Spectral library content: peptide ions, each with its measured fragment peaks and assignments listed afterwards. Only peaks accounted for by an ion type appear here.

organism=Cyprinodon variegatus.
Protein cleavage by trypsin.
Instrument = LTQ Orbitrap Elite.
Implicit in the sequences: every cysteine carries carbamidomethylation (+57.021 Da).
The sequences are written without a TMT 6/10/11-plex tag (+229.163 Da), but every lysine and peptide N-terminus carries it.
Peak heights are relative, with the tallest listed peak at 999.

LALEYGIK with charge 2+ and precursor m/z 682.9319
- {136.0760, 23} immonium Y
- {230.1701, 999} tag ion
- {315.2592, 211} a1
- {343.2544, 282} b1
- {376.2757, 267} y1
- {386.2970, 55} a2
- {414.2910, 318} b2
- {489.3583, 42} y2
- {499.3796, 42} a3
- {527.3751, 160} b3
- {546.3801, 163} y3
- {628.4234, 56} a4
- {656.4190, 248} b4
- {709.4443, 149} y4
- {791.4846, 36} a5
- {819.4816, 88} b5
- {838.4822, 101} y5
- {876.5052, 170} b6
- {951.5661, 74} y6
- {1022.6093, 61} y7
Confidence: 99%

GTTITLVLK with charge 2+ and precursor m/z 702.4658
- {230.1700, 999} tag ion
- {259.1964, 40} a1
- {287.1914, 88} b1
- {316.1867, 38} internal TTI
- {360.2439, 95} a2
- {376.2752, 314} y1
- {388.2392, 158} b2
- {461.2910, 103} a3
- {471.2758, 31} b3-H2O
- {489.2864, 303} b3
- {489.3587, 249} y2
- {574.3757, 143} a4
- {584.3568, 31} b4-H2O
- {588.4271, 164} y3
- {602.3695, 259} b4
- {685.4072, 117} b5-H2O
- {788.5082, 67} a6
- {798.4915, 105} b6-H2O
- {802.5589, 162} y5
- {816.5009, 403} b6
- {915.5710, 236} b7
- {1016.6870, 37} y7
- {1028.6497, 69} b8
- {1403.9253, 482} precursor
Confidence: 99%

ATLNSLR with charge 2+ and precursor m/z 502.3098
- {112.0870, 94} immonium R-NH3
- {158.0923, 211} y1-NH3
- {175.1189, 909} y1
- {230.1700, 999} tag ion
- {271.1761, 87} y2-NH3
- {273.2126, 89} a1
- {301.2078, 121} b1
- {358.2089, 51} y3-NH3
- {402.2557, 324} b2
- {472.2497, 82} y4-NH3
- {487.3447, 62} a3
- {515.3388, 337} b3
- {601.3861, 56} a4
- {629.3820, 404} b4
- {688.4192, 167} a5
- {698.4027, 64} b5-H2O
- {703.4097, 112} y6
- {716.4127, 213} b5
Confidence: 99%

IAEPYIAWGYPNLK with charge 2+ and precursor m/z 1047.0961
- {136.0757, 83} immonium Y
- {159.0915, 68} immonium W
- {201.0868, 25} internal AE
- {212.1029, 90} internal PN
- {230.1701, 999} tag ion
- {233.1284, 113} internal PY-CO
- {244.1079, 19} internal WG
- {258.1235, 28} internal AW
- {261.1233, 170} internal PY
- {298.1395, 24} internal AEP
- {315.1449, 36} internal AWG
- {315.2589, 364} a1
- {325.1874, 34} internal PNL
- {343.2542, 400} b1
- {374.2075, 99} internal PYI
- {376.2755, 194} y1
- {386.2961, 87} a2
- {414.2911, 353} b2
- {489.3592, 94} y2
- {515.3386, 206} a3
- {543.3341, 586} b3
- {603.4027, 55} y3
- {640.3870, 116} b4
- {688.3431, 17} internal PYIAWG
- {700.4542, 550} y4
- {775.4549, 190} a5
- {803.4493, 342} b5
- {863.5192, 78} y5
- {888.5383, 86} a6
- {916.5342, 173} b6
- {920.5367, 126} y6
- {987.5695, 145} b7
- {1089.5897, 17} y7-NH3
- {1106.6229, 40} y7
- {1177.6462, 41} y8
Confidence: 99%

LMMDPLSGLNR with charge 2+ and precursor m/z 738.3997
- {112.0873, 33} immonium R-NH3
- {158.0919, 36} y1-NH3
- {175.1189, 160} y1
- {183.1490, 66} internal PL-CO
- {211.1446, 34} internal PL
- {230.1701, 463} tag ion
- {272.1348, 126} y2-NH3
- {289.1626, 31} y2
- {298.1753, 46} internal PLS
- {315.2594, 145} a1
- {343.2545, 220} b1
- {355.1974, 60} internal PLSG
- {378.1165, 43} internal MMD
- {446.3022, 42} a2
- {459.2690, 29} y4
- {468.2823, 20} internal PLSGL
- {474.2942, 155} b2
- {546.3000, 62} y5
- {582.3275, 19} internal PLSGLN
- {605.3351, 93} b3
- {720.3618, 500} b4
- {756.4362, 999} y7
- {817.4157, 28} b5
- {854.4392, 21} y8-NH3
- {1002.4984, 27} y9
- {1017.5236, 35} b7
- {1074.5510, 33} b8
- {1133.5417, 54} y10
Confidence: 99%